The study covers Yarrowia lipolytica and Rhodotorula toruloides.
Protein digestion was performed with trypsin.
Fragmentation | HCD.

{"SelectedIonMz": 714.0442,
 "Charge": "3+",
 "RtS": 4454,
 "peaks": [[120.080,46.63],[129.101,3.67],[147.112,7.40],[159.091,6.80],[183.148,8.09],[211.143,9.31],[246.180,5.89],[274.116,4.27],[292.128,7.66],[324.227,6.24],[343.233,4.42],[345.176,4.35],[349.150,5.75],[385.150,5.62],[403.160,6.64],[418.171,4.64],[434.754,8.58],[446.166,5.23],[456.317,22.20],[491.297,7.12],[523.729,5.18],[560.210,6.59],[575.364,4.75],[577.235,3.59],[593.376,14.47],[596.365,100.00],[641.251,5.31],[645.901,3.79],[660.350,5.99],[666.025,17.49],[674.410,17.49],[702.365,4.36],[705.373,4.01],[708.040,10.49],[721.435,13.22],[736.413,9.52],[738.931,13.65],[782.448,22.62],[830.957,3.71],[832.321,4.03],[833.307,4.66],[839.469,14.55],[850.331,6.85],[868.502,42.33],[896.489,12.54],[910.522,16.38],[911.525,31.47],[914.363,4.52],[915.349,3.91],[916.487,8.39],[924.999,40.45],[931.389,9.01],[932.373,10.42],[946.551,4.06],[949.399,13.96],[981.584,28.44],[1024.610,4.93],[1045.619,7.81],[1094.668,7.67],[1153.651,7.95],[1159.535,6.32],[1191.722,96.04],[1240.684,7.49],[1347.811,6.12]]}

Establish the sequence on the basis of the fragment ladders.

At charge 3+, a precursor m/z of 714.0442 gives a neutral mass of 2139.111 Da.

Reading the y ions from the C-terminus, with water plus a proton (19.018) as the start:
y1 147.112: +128.094 = K
y2 246.180: +99.068 = V
y4 456.317: +210.137 = a gap that could be L/I + P
y5 593.376: +137.059 = H
y6 721.435: +128.059 = Q
y7 868.502: +147.067 = F
y8 981.584: +113.082 = L/I
y9 1094.668: +113.084 = L/I
y10 1191.722: +97.054 = P
y? 1347.811: +156.089 = a gap that could be R, or G + V
Subtract the last y ion from the whole peptide (MH+): 792.31 = residues left unassigned

Reading the b ions from the N-terminus, with a proton (1.007) as the start:
b? 292.128: +291.121 = a gap that could be Q + Y
b? 349.150: +57.022 = G
b? 577.235: +228.085 = a gap that could be M + P, or N + N
b? 850.331: +273.096 = a gap that could be S + W
b? 949.399: +99.068 = V
b? 1159.535: +210.136 = a gap that could be L/I + P

Across the two ladders, b 577.235 to the complement of y 1347.811: 216.08 = a gap that could be D + T, or E + S
Across the two ladders, b 850.331 to the complement of y 1347.811: 57.02 = G

The steps fix [gap 291.121]G[gap 228.085][gap 216.08]GVPLLFQH[gap 210.137]VK, where a mass stands for residues that they leave open. L is written for L/I.

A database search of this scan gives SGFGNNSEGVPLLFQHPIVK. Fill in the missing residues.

291.121: SGF, 291.122 by calculation
228.085: NN, 228.086 by calculation
216.08: SE, 216.075 by calculation
210.137: PI, 210.137 by calculation
Whole peptide: calculated 2139.111 Da, measured 2139.111.

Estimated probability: 99%
Fragment annotation: {"120.080": "immonium F", "129.101": "y1-H2O", "147.112": "y1", "183.148": "PL-CO internal", "211.143": "PL internal", "246.180": "y2", "274.116": "b3-H2O", "292.128": "b3", "324.227": "PLL internal", "349.150": "b4", "434.754": "y7^2", "446.166": "b5-NH3", "456.317": "y4", "491.297": "y8^2", "560.210": "b6-NH3", "577.235": "b6", "593.376": "y5", "596.365": "y10^2", "645.901": "y11^2", "666.025": "y18^3", "674.410": "y12^2", "708.040": "p-H2O^3", "721.435": "y6", "736.413": "PLLFQH internal", "738.931": "y13^2", "782.448": "y14^2", "830.957": "y15-NH3^2", "832.321": "b9-H2O", "833.307": "b9-NH3", "839.469": "y15^2", "850.331": "b9", "868.502": "y7", "896.489": "y16^2", "916.487": "y17-NH3^2", "924.999": "y17^2", "931.389": "b10-H2O", "932.373": "b10-NH3", "949.399": "b10", "981.584": "y8", "1094.668": "y9", "1159.535": "b12", "1191.722": "y10", "1347.811": "y12"}